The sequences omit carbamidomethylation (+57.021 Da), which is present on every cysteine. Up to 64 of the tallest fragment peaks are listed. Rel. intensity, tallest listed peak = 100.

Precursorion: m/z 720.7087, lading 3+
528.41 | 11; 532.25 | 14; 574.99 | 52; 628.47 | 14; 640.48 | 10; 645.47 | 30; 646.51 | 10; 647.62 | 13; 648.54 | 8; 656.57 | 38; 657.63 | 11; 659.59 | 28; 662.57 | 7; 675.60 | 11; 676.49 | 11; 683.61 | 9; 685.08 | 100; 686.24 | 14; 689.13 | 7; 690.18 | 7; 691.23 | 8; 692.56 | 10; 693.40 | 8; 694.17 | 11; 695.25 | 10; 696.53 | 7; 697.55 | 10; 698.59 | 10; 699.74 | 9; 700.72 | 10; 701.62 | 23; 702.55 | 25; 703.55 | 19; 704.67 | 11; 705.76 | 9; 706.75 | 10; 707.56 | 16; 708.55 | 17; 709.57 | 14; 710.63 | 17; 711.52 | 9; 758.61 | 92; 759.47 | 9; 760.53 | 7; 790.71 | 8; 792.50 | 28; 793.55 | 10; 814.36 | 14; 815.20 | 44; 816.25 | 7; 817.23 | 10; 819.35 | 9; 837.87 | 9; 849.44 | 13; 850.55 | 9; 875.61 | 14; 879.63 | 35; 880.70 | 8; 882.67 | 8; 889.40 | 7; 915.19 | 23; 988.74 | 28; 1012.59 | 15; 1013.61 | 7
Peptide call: ALFAEIFGYPATHTIQAPGR - 0.99
Molecular formula: C101H150N26O27
Calculated mass: 2159.1164 Da
Error: -5.6 ppm
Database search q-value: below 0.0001
Observed mass: 2159.104 Da
Stretches of unproven order: A1-L2, A4-E5, P10-I15, Q16-R20
Peak annotations:
528.41 y5
532.25 b5
574.99 y11 2+
645.47 b6
646.51 b6 M+1
656.57 y12 2+
685.08 y13 2+
758.61 y14 2+
792.50 b7
793.55 b7 M+1
815.20 y15 2+
817.23 b15 2+
849.44 b8
850.55 b8 M+1
879.63 y8 or y16 2+
915.19 y17 2+
988.74 y18 2+
1012.59 b9
1013.61 b9 M+1

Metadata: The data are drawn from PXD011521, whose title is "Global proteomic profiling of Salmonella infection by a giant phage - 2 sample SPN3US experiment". Enzyme used for proteolysis: trypsin. Instrument of acquisition: LTQ Orbitrap Velos. MS2 resolution: low (0.5 m/z tolerance).